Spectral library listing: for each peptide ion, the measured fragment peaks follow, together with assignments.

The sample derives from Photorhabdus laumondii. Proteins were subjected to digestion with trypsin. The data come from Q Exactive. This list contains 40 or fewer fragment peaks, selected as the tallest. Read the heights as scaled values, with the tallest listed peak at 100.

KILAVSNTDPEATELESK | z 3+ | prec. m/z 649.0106
mz[136.087]=11.0
mz[147.113]=7.2 y1
mz[164.082]=12.1
mz[183.150]=7.5
mz[197.165]=11.5
mz[199.108]=20.4 internal PE-CO
mz[202.083]=18.0 internal SN
mz[227.103]=27.8 internal PE
mz[230.114]=8.7
mz[234.145]=23.7 y2
mz[235.120]=13.9
mz[285.120]=9.4
mz[298.140]=11.3 internal PEA
mz[355.270]=13.4 b3
mz[363.188]=8.2 y3
mz[390.202]=8.3
mz[400.146]=11.4
mz[418.157]=19.6 internal SNTD
mz[426.307]=16.5 b4
mz[476.273]=15.0 y4
mz[493.246]=13.6 y9-H2O^2
mz[497.381]=14.1 a5
mz[502.252]=82.8 y9^2
mz[525.377]=48.6 b5
mz[605.314]=12.0 y5
mz[612.410]=8.9 b6
mz[639.817]=10.1
mz[640.306]=8.1
mz[706.362]=29.4 y6
mz[726.453]=12.4 b7
mz[770.358]=9.9
mz[777.400]=55.2 y7
mz[906.442]=27.5 y8
mz[925.504]=7.8 b9-NH3
mz[942.527]=53.5 b9
mz[985.485]=8.8 y9-H2O
mz[1003.496]=100.0 y9
mz[1061.538]=14.0
mz[1118.524]=10.3 y10
mz[1132.578]=10.0
Match confidence: secure

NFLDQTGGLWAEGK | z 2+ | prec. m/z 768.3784
mz[120.081]=33.7 imm. F
mz[129.102]=8.3 y1-H2O
mz[130.065]=7.0
mz[131.118]=5.3
mz[147.113]=7.3 y1
mz[175.087]=6.0
mz[204.134]=23.4 y2
mz[217.098]=12.3
mz[221.128]=5.3
mz[231.113]=8.3
mz[233.165]=6.8
mz[234.124]=100.0 a2
mz[242.150]=14.1
mz[244.092]=5.5 internal DQ
mz[249.123]=6.1
mz[262.119]=55.7 b2
mz[315.167]=9.5 y3-H2O
mz[316.165]=6.9
mz[333.178]=13.2 y3
mz[357.190]=7.5 b3-H2O
mz[358.175]=6.2 b3-NH3
mz[360.198]=5.4
mz[375.203]=34.9 b3
mz[389.218]=6.3
mz[404.214]=24.9 y4
mz[490.230]=7.4 b4
mz[572.275]=5.4
mz[590.294]=24.0 y5
mz[760.400]=9.8 y7
mz[817.421]=36.1 y8
mz[918.469]=31.9 y9
mz[920.445]=5.5
mz[1029.502]=15.0 y10-NH3
mz[1046.528]=12.5 y10
mz[1073.560]=15.3
mz[1110.582]=6.1
mz[1143.544]=5.9 y11-H2O
mz[1161.554]=44.6 y11
mz[1174.607]=12.4
mz[1274.639]=26.9 y12
Match confidence: secure

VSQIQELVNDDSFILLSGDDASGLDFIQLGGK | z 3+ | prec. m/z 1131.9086
mz[261.156]=100.0 y3
mz[297.156]=17.6 b3-H2O
mz[315.167]=27.2 b3
mz[371.194]=13.5 internal IQE
mz[374.240]=62.6 y4
mz[428.251]=22.5 b4
mz[484.288]=15.3
mz[485.273]=32.9 y5-NH3
mz[502.299]=77.9 y5
mz[556.310]=18.8 b5
mz[615.385]=36.6 y6
mz[685.358]=32.6 b6
mz[699.368]=14.7
mz[729.350]=25.5
mz[762.457]=43.7 y7
mz[763.471]=13.8 y7+i
mz[781.414]=13.6 b7-NH3
mz[798.439]=55.5 b7
mz[877.479]=63.8 y8
mz[897.506]=56.2 b8
mz[904.460]=18.6
mz[990.567]=19.7 y9
mz[1047.584]=85.1 y10
mz[1052.550]=30.8
mz[1134.617]=89.0 y11
mz[1205.656]=38.8 y12
mz[1250.681]=23.6
mz[1310.626]=34.5 b12-H2O
mz[1320.674]=30.6 y13
mz[1328.638]=26.6 b12
mz[1359.740]=14.0
mz[1435.709]=26.9 y14
mz[1457.696]=28.0 b13-H2O
mz[1475.709]=45.5 b13
mz[1492.732]=86.5 y15
mz[1561.756]=13.8 y16-H2O
mz[1579.764]=95.6 y16
mz[1588.804]=26.2
mz[1692.852]=33.0 y17
mz[1805.930]=19.1 y18
Match confidence: secure

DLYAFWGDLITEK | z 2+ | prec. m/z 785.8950
mz[120.081]=18.5 imm. F
mz[129.103]=6.3 y1-H2O
mz[136.076]=100.0 imm. Y
mz[147.113]=12.2 y1
mz[159.092]=7.4 imm. W
mz[183.150]=9.9
mz[201.124]=51.5 a2
mz[207.113]=10.5 internal YA-CO
mz[211.144]=19.1
mz[229.119]=46.3 b2
mz[235.108]=18.1 internal YA
mz[245.132]=12.1
mz[258.145]=5.1 y2-H2O
mz[270.182]=7.5
mz[276.156]=4.8 y2
mz[286.140]=10.7 internal GDL
mz[298.177]=8.3
mz[334.153]=5.0 internal FW
mz[347.161]=10.0
mz[359.135]=4.9 internal WGD
mz[376.188]=6.1
mz[377.204]=29.8 y3
mz[392.182]=45.1 b3
mz[411.261]=8.0
mz[429.272]=52.0
mz[455.269]=5.1
mz[463.219]=22.9 b4
mz[472.217]=4.8 internal WGDL
mz[490.289]=10.3 y4
mz[542.363]=7.7
mz[603.372]=12.6 y5
mz[610.287]=4.7 b5
mz[718.402]=5.6 y6
mz[775.421]=44.2 y7
mz[931.524]=6.0
mz[961.500]=47.2 y8
mz[1075.563]=9.1
mz[1108.570]=32.3 y9
mz[1179.609]=22.7 y10
mz[1342.673]=5.0 y11
Match confidence: secure